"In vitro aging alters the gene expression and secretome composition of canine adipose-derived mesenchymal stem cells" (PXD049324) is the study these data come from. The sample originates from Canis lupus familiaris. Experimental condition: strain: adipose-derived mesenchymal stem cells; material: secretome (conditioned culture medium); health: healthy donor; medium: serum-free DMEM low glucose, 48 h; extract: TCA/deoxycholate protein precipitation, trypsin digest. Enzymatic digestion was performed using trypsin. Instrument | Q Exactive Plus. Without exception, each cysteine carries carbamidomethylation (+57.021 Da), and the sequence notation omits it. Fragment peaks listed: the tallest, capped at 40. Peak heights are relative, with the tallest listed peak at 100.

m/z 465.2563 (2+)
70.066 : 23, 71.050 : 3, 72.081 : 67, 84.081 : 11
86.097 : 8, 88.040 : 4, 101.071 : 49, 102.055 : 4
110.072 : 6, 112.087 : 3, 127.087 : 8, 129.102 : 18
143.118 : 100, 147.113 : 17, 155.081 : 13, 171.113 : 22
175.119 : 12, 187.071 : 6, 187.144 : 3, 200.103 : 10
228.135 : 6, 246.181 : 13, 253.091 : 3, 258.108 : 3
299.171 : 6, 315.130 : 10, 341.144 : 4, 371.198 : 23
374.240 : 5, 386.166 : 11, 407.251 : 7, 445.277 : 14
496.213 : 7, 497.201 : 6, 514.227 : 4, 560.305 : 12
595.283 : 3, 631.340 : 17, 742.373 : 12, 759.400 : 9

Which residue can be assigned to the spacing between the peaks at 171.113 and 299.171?
Between the peaks lies a gap of 128.058, matching glutamine (Q), for which the residue mass is 128.059.

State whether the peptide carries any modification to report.
Modifications to report: none.

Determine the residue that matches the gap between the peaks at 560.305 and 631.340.
The two peaks differ by 71.035; this matches alanine (A), residue mass 71.037.

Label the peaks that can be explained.
m/z 147.113: y1 +K
m/z 246.181: y2 +V
m/z 374.240: y3 +Q
m/z 445.277: y4 +A
m/z 560.305: y5 +D
m/z 631.340: y6 +A
m/z 759.400: y7 +Q
m/z 171.113: b2 +AV
m/z 299.171: b3 +Q
m/z 129.102: y1-18
m/z 742.373: y7-17
m/z 371.198: y7-18(2+)
m/z 143.118: a2
m/z 187.071: internal AD
m/z 200.103: internal QA
m/z 228.135: internal VQ
m/z 258.108: internal ADA
m/z 315.130: internal QAD
m/z 386.166: internal QADA
m/z 72.081: Imm-V
m/z 84.081: Imm-K-17
m/z 88.040: Imm-D
m/z 101.071: Imm-Q

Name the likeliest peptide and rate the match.
AVQADAQVK (confidence 99%)

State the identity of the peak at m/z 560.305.
m/z: 560.305 | Ion: y5 | Description: the last 5 residues (DAQVK), charge 1+